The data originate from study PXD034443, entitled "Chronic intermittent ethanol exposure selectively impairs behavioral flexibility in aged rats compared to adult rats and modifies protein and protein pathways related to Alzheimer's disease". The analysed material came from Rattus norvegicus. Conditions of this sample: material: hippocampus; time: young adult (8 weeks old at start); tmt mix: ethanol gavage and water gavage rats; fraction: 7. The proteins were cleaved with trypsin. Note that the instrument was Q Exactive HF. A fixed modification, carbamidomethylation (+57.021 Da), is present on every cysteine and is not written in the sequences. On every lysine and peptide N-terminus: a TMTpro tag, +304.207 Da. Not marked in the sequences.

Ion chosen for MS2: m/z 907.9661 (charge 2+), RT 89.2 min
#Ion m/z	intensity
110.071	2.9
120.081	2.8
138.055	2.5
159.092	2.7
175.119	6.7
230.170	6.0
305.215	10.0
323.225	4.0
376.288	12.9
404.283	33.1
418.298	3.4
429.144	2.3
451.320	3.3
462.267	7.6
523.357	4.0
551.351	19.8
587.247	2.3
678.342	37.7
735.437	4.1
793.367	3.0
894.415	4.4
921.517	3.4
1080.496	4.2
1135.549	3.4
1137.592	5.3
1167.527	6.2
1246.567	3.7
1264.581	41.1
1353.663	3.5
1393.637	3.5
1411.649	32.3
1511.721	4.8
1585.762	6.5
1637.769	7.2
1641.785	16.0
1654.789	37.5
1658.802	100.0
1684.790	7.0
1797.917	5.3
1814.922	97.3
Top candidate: VFPSWTDSELSSR (confidence 99%)
Mods: only the fixed ones; Elemental formula: C75[13C]7H124N18[15N]2O26; Share of listed intensity explained: 62%; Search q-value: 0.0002; From protein: Proline-rich protein 7 (Prr7, P0C6T3); Protein positions: 234-246; Organism: Rattus norvegicus; Measured neutral mass: 1813.918 Da
Fragment assignments: 120.081 imm. F; 159.092 imm. W; 175.119 y1; 305.215 cleaved tag; 376.288 a1; 404.283 b1; 462.267 y4; 523.357 a2; 551.351 b2; 587.247 internal PSWTD; 678.342 y6; 735.437 b4; 793.367 y7; 894.415 y8; 921.517 b5; 1080.496 y9; 1137.592 b7; 1167.527 y10; 1246.567 y11-H2O; 1264.581 y11; 1353.663 b9; 1393.637 y12-H2O; 1411.649 y12; 1814.922 precursor